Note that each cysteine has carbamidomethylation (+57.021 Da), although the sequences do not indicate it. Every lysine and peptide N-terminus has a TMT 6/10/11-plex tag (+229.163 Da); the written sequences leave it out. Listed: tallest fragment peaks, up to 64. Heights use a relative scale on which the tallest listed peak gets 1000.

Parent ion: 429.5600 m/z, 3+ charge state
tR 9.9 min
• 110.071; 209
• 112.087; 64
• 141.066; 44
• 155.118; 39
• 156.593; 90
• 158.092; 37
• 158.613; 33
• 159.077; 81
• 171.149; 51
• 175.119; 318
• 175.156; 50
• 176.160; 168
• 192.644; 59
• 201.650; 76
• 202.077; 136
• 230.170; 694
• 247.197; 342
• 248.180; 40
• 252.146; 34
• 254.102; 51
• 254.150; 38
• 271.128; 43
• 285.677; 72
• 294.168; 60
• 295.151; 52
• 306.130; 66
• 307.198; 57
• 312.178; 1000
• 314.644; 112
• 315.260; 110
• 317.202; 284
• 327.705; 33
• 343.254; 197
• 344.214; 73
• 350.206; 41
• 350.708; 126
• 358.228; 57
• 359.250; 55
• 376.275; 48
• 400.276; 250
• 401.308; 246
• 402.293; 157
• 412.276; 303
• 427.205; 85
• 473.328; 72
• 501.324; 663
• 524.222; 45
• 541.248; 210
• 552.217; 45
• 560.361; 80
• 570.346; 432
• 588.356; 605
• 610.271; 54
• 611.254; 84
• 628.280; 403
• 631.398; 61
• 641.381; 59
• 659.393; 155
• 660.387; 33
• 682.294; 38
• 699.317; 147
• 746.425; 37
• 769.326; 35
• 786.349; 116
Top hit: SIASASNDHR
Confidence: 0.99
Monoisotopic mass: 1285.6578 Da | Mass error: +0.3 ppm | Bonds covered: 8 of 9 | Neutral mass: 1285.658 Da | Peptide ends: one end was not made by the enzyme | Stretches of unproven order: I2-A3
Fragment matches: immonium H at 110.07 | immonium R-NH3 at 112.09 | AS-H2O internal at 141.07 | y2^2 at 156.59 | y1-NH3 at 158.09 | AS internal at 159.08 | y1 at 175.12 | whole tag at 230.17 | y4^2 at 271.13 | y2-H2O at 294.17 | y2-NH3 at 295.15 | y5-NH3^2 at 306.13 | y2 at 312.18 | y5^2 at 314.64 | b1 at 317.20 | a2 at 402.29 | b2-H2O at 412.28 | y3 at 427.21 | a3 at 473.33 | b3 at 501.32 | y4-NH3 at 524.22 | y4 at 541.25 | a4 at 560.36 | b4-H2O at 570.35 | b4 at 588.36 | y5-H2O at 610.27 | y5-NH3 at 611.25 | y5 at 628.28 | a5 at 631.40 | b5-H2O at 641.38 | b5 at 659.39 | y6-NH3 at 682.29 | y6 at 699.32 | b6 at 746.43 | y7-NH3 at 769.33 | y7 at 786.35

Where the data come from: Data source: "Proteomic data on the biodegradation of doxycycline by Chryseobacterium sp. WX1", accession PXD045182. The origin of the sample is Chryseobacterium sp. P567. Conditions of this sample: strain: WX1; material: cells; time: 24 h; medium: doxycycline degradation medium. enzyme=trypsin. MS instrument: Orbitrap Exploris 480 | fragmentation: HCD.